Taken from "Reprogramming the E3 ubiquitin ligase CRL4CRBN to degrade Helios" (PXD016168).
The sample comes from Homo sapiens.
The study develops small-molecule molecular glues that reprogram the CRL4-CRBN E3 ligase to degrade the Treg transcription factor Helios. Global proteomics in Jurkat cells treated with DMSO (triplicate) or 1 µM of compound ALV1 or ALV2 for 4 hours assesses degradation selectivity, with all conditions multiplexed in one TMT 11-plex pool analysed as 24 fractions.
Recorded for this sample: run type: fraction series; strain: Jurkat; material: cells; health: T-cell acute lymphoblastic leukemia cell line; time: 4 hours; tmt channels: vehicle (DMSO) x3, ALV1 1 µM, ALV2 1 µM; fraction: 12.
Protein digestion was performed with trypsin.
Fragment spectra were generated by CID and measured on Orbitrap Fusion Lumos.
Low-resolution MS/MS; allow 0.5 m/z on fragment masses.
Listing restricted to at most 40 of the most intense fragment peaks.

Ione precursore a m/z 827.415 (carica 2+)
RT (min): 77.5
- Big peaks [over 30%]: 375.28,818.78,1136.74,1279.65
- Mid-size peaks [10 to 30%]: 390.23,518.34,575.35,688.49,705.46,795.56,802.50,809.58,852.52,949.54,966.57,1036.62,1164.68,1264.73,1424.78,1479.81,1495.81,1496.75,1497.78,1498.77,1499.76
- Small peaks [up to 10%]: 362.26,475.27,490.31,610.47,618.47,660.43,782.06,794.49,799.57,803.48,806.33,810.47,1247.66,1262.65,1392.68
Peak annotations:
a(1): 362.26
y(3): 375.28
b(1): 390.23
y(4): 490.31
b(2): 518.34
b(3): 575.35
y(6): 618.47
a(4): 660.43
b(4): 688.49
y(7): 705.46
b(5): 802.50
b(5) 13C: 803.48
precursor-18^2: 818.78
y(8): 852.52
b(6): 949.54
y(9): 966.57
b(7): 1036.62
y(11): 1136.74
b(9): 1164.68
y(12)-17: 1247.66
b(10)-17: 1262.65
y(12): 1264.73
b(10): 1279.65
b(11): 1392.68
b(12): 1479.81
Potential peptides:
1) [TMT6plex]-C[Carbamidomethyl]QGLNFSGADLSR, 0.99
Explained intensity: 73%
Bonds covered: 11 of 12
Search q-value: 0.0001
Protein match: BTB/POZ domain-containing protein KCTD9 (KCTD9, Q7L273)
Organism: Homo sapiens
Observed mass: 1652.815 Da
Order not shown by the fragments: G8-A9